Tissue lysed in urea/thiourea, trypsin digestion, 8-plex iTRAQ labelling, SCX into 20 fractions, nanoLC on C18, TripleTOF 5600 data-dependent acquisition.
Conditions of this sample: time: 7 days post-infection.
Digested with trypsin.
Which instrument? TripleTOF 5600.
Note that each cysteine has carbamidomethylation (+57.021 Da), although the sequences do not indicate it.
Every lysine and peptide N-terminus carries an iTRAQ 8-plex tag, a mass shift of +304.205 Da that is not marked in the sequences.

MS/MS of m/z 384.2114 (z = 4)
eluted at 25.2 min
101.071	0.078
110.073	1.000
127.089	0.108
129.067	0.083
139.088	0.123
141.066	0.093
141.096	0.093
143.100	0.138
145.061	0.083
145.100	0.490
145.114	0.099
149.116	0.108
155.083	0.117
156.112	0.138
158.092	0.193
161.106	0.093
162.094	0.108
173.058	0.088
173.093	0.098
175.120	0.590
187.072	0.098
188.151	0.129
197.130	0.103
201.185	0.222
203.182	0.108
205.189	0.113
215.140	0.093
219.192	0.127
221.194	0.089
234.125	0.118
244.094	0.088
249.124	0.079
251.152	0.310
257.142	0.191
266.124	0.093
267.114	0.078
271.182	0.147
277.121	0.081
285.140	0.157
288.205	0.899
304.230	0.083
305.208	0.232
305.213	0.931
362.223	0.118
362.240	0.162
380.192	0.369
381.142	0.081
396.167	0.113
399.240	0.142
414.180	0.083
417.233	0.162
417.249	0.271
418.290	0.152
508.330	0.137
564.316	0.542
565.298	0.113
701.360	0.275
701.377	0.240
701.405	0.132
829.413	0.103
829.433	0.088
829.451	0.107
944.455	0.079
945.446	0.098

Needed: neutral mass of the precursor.
The value is 1532.816 Da, the product of (m/z − 1.00728) and 4.

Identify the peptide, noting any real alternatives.
ITADGAHFELR
Chance of being right: 0.99

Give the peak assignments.
175.120: y1, 288.205: y2, 417.249: y3, 564.316: y4, 701.377: y5, 829.433: y7, 944.455: y8, 418.290: b1, 158.092: y1-NH3, 271.182: y2-NH3, 399.240: y3-H2O, 244.094: int(ADG), 266.124: int(GAH), 396.167: int(HFE-H2O), 414.180: int(HFE), 110.073: imm(H), 305.213: cleaved tag

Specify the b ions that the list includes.
b1.

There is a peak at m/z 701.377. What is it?
The ion y5 gives the peak at m/z 701.377; it corresponds to the last 5 residues (HFELR), charge 1+.